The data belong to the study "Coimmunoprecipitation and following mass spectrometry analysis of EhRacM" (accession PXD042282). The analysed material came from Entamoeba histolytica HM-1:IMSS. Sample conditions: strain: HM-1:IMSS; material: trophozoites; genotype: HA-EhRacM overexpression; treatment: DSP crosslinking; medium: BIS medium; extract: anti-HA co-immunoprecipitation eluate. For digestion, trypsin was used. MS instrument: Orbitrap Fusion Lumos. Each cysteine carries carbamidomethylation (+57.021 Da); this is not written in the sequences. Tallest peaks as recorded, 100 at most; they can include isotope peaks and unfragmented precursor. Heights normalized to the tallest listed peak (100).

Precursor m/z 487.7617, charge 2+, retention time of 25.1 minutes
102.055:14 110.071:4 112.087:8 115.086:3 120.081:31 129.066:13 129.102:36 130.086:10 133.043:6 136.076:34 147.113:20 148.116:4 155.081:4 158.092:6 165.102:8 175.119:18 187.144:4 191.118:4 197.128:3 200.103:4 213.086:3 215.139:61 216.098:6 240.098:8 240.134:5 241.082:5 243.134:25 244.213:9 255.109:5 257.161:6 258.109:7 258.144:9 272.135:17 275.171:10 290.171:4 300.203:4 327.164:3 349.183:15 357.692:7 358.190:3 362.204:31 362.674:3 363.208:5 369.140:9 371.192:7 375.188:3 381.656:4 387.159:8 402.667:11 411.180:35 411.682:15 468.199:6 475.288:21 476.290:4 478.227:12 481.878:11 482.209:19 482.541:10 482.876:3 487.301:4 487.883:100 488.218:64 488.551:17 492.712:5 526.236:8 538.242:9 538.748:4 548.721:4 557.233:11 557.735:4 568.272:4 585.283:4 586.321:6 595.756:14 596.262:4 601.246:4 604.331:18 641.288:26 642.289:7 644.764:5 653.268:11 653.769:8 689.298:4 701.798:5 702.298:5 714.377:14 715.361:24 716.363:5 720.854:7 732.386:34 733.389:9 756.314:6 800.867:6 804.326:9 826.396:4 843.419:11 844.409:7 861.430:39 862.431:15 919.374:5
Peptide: IEQELSQK 0.99
PTMs: none
Molecular formula: C41H71N11O16
Precursor mass error: +0.8 ppm
Explained intensity: 37%
From protein: 14-3-3 protein 2 (EHI_098280, P42649)
Position in protein: 89-96
Precursor neutral mass: 973.509 Da
Order taken from the database: none
Peaks accounted for: 102.055 Imm-E, 129.102 y1-H2O, 130.086 y1-NH3, 147.113 y1, 148.116 y1 13C, 215.139 a2, 243.134 b2, 257.161 y2-H2O, 258.144 y2-NH3, 275.171 y2, 357.692 y6-H2O^2+, 362.204 y3, 363.208 y3 13C, 371.192 b3, 475.288 y4, 476.290 y4 13C, 586.321 y5-H2O, 604.331 y5, 714.377 y6-H2O, 715.361 y6-NH3, 716.363 y6-NH3 13C, 732.386 y6, 733.389 y6 13C, 843.419 y7-H2O, 844.409 y7-NH3, 861.430 y7, 862.431 y7 13C